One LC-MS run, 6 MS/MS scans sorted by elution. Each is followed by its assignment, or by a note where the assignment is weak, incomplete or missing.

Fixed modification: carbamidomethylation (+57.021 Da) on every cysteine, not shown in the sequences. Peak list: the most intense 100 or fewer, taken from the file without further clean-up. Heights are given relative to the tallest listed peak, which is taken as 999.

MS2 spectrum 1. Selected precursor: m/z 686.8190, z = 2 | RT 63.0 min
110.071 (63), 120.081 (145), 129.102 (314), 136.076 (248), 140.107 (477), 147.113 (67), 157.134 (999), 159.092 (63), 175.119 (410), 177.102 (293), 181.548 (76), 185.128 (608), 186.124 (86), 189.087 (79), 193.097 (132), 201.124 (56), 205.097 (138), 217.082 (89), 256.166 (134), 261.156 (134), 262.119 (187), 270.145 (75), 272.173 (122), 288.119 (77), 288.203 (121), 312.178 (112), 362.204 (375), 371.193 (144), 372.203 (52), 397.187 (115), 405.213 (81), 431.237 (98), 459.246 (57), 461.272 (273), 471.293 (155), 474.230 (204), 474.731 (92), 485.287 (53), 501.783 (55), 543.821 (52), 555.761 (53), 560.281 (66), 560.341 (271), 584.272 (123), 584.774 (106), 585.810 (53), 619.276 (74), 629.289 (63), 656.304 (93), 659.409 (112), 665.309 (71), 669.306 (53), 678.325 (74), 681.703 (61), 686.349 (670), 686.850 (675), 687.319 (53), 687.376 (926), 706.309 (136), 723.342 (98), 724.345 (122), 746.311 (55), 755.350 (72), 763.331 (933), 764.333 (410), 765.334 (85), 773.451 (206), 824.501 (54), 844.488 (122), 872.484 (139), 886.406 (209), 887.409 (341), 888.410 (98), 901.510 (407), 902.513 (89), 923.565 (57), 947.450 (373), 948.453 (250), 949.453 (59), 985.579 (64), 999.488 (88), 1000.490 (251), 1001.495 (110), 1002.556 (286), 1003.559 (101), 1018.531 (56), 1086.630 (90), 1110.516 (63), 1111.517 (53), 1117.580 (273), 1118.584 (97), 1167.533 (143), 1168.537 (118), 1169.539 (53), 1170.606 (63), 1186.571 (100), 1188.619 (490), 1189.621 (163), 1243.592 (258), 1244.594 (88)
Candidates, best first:
1. GFGYK(prop)GSCFHR via the M+1 peak (0.90)
Fragment ions: 763.331 = y6, 175.119 = y1, 764.333 = y6 13C, 947.450 = y7, 177.102 = a2, 948.453 = y7 13C, 136.076 = Imm-Y, 474.230 = y7 2+, 262.119 = b3, 120.081 = Imm-F, 1167.533 = y9, 205.097 = b2, 706.309 = y5, 584.272 = y9 2+, 1168.537 = y9 13C, 312.178 = y2, 584.774 = y9 2+ 13C, 474.731 = y7 2+ 13C, 765.334 = y6 13C2, 405.213 = internal-GYK(prop), 619.276 = y4, 1110.516 = y8, 110.071 = Imm-H, 949.453 = y7 13C2, 459.246 = y3, 746.311 = y6-NH3, 1111.517 = y8 13C, 1169.539 = y9 13C2, 555.761 = y8 2+

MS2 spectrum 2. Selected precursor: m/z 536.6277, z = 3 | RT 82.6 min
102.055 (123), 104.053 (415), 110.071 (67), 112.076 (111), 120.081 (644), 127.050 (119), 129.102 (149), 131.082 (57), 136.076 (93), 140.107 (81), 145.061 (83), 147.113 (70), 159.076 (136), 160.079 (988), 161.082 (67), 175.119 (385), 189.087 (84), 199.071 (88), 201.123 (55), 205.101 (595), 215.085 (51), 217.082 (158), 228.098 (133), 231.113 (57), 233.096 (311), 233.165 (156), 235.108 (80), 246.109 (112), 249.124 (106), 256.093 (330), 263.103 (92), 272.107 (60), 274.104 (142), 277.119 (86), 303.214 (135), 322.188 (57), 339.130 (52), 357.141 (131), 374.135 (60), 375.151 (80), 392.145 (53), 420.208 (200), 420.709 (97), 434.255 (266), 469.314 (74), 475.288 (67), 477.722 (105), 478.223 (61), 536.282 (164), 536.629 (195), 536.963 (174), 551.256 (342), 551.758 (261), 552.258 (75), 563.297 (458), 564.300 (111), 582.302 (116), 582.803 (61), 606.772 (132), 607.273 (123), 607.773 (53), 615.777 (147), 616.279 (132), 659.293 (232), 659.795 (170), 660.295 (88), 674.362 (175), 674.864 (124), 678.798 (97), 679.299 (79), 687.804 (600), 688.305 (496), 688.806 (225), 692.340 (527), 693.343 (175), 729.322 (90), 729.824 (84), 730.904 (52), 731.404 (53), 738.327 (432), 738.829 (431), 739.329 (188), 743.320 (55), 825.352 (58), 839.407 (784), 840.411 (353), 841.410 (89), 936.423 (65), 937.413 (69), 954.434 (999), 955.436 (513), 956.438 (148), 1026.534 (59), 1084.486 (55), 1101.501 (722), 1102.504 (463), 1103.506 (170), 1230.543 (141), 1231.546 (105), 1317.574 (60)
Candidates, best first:
1. FLK(prop)HWDHLTQVK (0.40)
Fragment ions: 120.081 = Imm-F, 536.629 = parent 3+, 674.362 = y10 2+, 536.963 = parent 3+ 13C, 233.165 = a2, 129.102 = y1-H2O, 674.864 = y10 2+ 13C, 582.302 = y9 2+, 147.113 = y1, 110.071 = Imm-H, 475.288 = y4, 582.803 = y9 2+ 13C, 1026.534 = y8, 731.404 = y11 2+ 13C, 730.904 = y11 2+

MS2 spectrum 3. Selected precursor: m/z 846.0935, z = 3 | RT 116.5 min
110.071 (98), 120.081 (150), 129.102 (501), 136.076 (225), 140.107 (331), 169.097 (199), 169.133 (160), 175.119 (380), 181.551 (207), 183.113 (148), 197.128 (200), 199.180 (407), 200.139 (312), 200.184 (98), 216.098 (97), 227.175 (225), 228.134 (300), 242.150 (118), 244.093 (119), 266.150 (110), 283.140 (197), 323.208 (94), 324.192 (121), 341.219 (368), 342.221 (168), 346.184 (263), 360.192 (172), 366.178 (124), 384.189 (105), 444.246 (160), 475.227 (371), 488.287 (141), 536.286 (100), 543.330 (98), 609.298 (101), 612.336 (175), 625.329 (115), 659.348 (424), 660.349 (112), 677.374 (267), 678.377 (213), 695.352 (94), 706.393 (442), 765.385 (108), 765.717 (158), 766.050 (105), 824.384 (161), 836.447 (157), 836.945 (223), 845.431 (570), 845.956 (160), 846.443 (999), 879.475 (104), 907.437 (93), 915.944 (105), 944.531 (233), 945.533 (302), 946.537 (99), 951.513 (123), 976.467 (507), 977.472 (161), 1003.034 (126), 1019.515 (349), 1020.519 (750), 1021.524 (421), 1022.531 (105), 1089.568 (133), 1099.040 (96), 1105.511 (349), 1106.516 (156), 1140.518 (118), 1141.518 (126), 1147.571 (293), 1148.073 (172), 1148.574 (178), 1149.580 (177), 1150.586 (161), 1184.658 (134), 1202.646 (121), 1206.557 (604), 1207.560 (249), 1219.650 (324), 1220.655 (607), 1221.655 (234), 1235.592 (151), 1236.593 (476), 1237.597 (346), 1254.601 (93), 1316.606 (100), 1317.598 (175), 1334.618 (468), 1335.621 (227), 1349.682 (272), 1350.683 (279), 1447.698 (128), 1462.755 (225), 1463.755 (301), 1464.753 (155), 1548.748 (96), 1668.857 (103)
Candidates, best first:
1. FAKPVYPGQTLQTEMWK(prop)EGNR (0.90)
Fragment ions: 1206.557 = y9, 976.467 = y7, 1334.618 = y10, 706.393 = b6, 659.348 = y5, 175.119 = y1, 475.227 = y4, 1105.511 = y8, 346.184 = y3, 1207.560 = y9 13C, 1335.621 = y10 13C, 136.076 = Imm-Y, 283.140 = internal-PGQ, 1317.598 = y10-NH3, 360.192 = internal-PVY, 977.472 = y7 13C, 444.246 = internal-TLQT, 1106.516 = y8 13C, 120.081 = Imm-F, 488.287 = internal-KPVY, 1089.568 = b10, 1447.698 = y11, 625.329 = internal-PGQTLQ, 660.349 = y5 13C, 915.944 = y15 2+, 384.189 = internal-PGQT, 1316.606 = y10-H2O, 536.286 = b10-H2O 2+, 543.330 = b5, 1548.748 = y12, 907.437 = y15-NH3 2+

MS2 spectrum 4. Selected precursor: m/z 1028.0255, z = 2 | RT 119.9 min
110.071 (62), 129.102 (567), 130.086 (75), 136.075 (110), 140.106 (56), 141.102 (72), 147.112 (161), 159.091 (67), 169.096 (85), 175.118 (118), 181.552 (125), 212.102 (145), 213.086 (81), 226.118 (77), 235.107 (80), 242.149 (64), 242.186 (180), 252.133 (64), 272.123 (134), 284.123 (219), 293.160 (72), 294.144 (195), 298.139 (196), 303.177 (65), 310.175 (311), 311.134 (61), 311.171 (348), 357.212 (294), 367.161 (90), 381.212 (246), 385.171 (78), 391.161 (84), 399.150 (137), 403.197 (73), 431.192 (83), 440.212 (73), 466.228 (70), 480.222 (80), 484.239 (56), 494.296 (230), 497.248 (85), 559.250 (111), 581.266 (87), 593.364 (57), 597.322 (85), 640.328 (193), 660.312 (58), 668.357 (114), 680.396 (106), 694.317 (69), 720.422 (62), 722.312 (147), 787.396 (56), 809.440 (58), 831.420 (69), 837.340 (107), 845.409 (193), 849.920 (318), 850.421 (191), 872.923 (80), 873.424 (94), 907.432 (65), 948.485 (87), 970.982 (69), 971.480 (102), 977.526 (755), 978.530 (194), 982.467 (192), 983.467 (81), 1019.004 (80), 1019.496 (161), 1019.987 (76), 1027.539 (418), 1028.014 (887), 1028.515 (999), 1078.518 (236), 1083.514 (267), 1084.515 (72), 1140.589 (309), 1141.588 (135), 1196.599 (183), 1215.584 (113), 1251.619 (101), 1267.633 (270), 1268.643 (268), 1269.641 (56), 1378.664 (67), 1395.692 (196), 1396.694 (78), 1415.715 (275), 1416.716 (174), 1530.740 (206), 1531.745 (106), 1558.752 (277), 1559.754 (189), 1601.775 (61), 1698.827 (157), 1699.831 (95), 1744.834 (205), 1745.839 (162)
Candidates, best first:
1. LKDPAN(deam)FQYPAESVLAYK (0.99)
Fragment ions: 977.526 = y9, 129.102 = y1-H2O, 849.920 = y15 2+, 310.175 = y2, 1140.589 = y10, 357.212 = b3, 1415.715 = y12, 381.212 = y3, 1078.518 = b9, 494.296 = y4, 284.123 = internal-DPA, 1530.740 = y13, 298.139 = internal-PAE, 978.530 = y9 13C, 640.328 = b6, 850.421 = y15 2+ 13C, 242.186 = b2, 1416.716 = y12 13C, 147.112 = y1, 1698.827 = y15, 722.312 = internal-PAN(deam)FQY, 399.150 = internal-DPAN(deam), 1141.588 = y10 13C, 559.250 = internal-PAN(deam)FQ, 136.075 = Imm-Y, 680.396 = y6, 1531.745 = y13 13C, 971.480 = y17 2+, 1251.619 = y11-NH3, 1699.831 = y15 13C, 169.096 = internal-PA, 597.322 = internal-PAESVL, 391.161 = internal-N(deam)FQ, 431.192 = internal-PAN(deam)F, 213.086 = internal-DP, 235.107 = internal-AY, 385.171 = internal-PAES, 130.086 = y1-NH3, 141.102 = internal-PA-CO, 907.432 = y16 2+, 1601.775 = y14, 809.440 = y7, 593.364 = y5, 484.239 = internal-PAESV, 787.396 = b7

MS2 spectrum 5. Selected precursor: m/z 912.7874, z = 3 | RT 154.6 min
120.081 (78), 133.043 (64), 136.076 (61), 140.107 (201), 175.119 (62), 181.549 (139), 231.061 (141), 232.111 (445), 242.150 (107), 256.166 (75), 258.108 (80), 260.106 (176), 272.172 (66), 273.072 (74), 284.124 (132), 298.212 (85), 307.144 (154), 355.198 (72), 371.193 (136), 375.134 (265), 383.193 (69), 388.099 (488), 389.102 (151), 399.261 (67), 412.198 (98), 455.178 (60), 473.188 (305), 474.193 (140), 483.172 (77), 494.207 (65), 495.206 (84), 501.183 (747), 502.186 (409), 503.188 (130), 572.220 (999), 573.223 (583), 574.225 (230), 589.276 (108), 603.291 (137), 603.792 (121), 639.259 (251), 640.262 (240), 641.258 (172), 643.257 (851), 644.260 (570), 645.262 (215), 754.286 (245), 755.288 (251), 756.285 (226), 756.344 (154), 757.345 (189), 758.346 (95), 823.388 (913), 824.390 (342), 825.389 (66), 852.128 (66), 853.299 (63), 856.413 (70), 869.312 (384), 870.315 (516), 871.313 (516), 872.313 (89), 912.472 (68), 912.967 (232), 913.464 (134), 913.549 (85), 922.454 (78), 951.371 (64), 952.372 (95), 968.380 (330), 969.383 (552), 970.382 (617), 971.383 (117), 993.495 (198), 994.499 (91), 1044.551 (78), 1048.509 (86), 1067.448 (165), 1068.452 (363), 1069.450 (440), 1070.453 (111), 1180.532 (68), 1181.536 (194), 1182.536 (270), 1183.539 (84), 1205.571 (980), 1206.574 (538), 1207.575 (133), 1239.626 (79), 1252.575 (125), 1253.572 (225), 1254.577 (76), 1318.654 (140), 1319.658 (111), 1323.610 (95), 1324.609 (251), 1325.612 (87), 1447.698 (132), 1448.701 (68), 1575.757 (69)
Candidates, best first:
1. CVDFQTLK(prop)LQELPDAVPHGEMPR (0.90)
Fragment ions: 1205.571 = y11, 823.388 = y7, 1206.574 = y11 13C, 232.111 = a2, 824.390 = y7 13C, 375.134 = b3, 993.495 = y9, 260.106 = b2, 1318.654 = y12, 603.291 = y11 2+, 371.193 = internal-LQE, 1207.575 = y11 13C2, 1447.698 = y13, 284.124 = internal-PDA, 603.792 = y11 2+ 13C, 1319.658 = y12 13C, 589.276 = y5, 412.198 = y7 2+, 994.499 = y9 13C, 1048.509 = b8, 922.454 = y8, 120.081 = Imm-F, 1575.757 = y14, 383.193 = internal-PDAV, 1448.701 = y13 13C, 399.261 = internal-TLK(prop), 272.172 = y2, 825.389 = y7 13C2, 133.043 = a1, 175.119 = y1

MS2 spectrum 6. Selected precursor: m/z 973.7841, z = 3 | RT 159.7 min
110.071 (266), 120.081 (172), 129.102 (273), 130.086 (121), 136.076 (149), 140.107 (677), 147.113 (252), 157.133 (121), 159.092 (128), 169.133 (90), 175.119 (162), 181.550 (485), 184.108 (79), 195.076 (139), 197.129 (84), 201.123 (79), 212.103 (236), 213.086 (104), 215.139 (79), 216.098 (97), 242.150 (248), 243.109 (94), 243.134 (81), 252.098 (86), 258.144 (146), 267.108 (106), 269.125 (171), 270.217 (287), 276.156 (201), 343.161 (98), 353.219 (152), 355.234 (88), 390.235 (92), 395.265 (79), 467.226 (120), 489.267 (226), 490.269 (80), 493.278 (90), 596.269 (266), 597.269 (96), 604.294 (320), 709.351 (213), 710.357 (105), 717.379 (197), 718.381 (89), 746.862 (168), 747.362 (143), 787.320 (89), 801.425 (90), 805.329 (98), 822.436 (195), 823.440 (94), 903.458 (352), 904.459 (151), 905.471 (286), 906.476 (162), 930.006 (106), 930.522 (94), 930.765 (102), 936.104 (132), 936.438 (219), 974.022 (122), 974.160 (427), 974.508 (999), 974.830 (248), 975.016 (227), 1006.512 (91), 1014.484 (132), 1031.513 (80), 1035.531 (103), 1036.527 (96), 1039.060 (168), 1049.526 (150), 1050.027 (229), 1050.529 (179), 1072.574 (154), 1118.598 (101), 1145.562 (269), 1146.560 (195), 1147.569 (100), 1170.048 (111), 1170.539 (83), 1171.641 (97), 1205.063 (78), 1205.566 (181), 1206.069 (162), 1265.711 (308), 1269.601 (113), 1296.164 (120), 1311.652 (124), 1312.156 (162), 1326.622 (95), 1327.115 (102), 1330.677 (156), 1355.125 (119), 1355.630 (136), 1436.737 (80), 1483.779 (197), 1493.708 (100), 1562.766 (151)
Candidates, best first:
1. NPGNQAAYEHFETMK(prop)NQWIDNVEK (0.90)
Fragment ions: 903.458 = y7, 604.294 = y5, 129.102 = y1-H2O, 1145.562 = y9, 110.071 = Imm-H, 147.113 = y1, 212.103 = b2, 489.267 = y4, 276.156 = y2, 717.379 = y6, 1146.560 = y9 13C, 1205.566 = y19 2+ 13C, 120.081 = Imm-F, 269.125 = b3, 1206.069 = y19 2+ 13C2, 904.459 = y7 13C, 136.076 = Imm-Y, 258.144 = y2-H2O, 195.076 = b2-NH3, 1014.484 = y8-NH3, 159.092 = Imm-W, 130.086 = y1-NH3, 1147.569 = y9 13C2, 343.161 = internal-IDN, 718.381 = y6 13C, 787.320 = b14-NH3 2+, 252.098 = b3-NH3, 490.269 = y4 13C, 1031.513 = y8, 184.108 = a2, 1205.063 = y19 2+

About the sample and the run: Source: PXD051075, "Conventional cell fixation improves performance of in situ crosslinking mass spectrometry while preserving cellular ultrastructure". The study covers Escherichia coli and Homo sapiens. Sample details: strain: A549; material: cells; treatment: no fixation; dose: 1 mM labeling reagent; time: 30 min labeling; medium: Ham's F-12K with 10% FBS. Digestion: trypsin. Data were collected with HCD fragmentation on Orbitrap Eclipse.